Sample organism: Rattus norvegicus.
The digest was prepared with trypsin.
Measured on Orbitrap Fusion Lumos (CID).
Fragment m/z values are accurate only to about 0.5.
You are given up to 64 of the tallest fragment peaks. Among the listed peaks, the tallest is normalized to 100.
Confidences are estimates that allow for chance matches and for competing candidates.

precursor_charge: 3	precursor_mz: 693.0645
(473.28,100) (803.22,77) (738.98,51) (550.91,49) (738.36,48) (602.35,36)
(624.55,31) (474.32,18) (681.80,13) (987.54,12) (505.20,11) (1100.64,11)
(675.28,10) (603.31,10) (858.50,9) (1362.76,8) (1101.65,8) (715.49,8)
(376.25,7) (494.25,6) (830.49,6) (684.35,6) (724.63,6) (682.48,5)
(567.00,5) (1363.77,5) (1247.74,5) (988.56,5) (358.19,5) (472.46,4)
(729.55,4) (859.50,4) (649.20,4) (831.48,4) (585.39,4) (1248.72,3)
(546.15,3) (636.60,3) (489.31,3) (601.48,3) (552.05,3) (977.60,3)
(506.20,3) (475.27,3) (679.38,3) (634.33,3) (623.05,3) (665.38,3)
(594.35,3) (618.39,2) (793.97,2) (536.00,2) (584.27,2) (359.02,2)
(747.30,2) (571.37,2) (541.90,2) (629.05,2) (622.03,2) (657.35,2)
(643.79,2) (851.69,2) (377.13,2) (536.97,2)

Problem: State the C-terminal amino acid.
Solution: Lysine, K.

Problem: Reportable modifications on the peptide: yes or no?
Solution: Yes, it carries a TMT 6/10/11-plex tag on the N-terminus and a TMT 6/10/11-plex tag on K14.

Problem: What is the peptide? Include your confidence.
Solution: [+229.1629]-LLDSTVEIFDIEPK[+229.1629], probability 99%

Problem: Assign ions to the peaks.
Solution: 376.25 y1, 377.13 y1 13C, 473.28 y2, 474.32 y2 13C, 489.31 y6^2, 494.25 b7^2, 550.91 b8^2, 571.37 b3, 585.39 y3-17, 602.35 y3, 603.31 y3 13C, 624.55 b9^2, 681.80 b10^2, 715.49 y4, 738.36 b11^2, 803.22 b12^2, 830.49 y5, 831.48 y5 13C, 858.50 b6, 859.50 b6 13C, 977.60 y6, 987.54 b7, 988.56 b7 13C, 1100.64 b8, 1101.65 b8 13C, 1247.74 b9, 1248.72 b9 13C, 1362.76 b10, 1363.77 b10 13C

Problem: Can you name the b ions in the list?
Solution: b3, b6, b7, b8, b9, b10, b11 and b12.

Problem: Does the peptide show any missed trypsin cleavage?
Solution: Zero missed sites.

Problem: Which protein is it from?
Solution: FERM, ARHGEF and pleckstrin domain-containing protein 2 (Farp2, D3ZFK8), residues 50 to 63.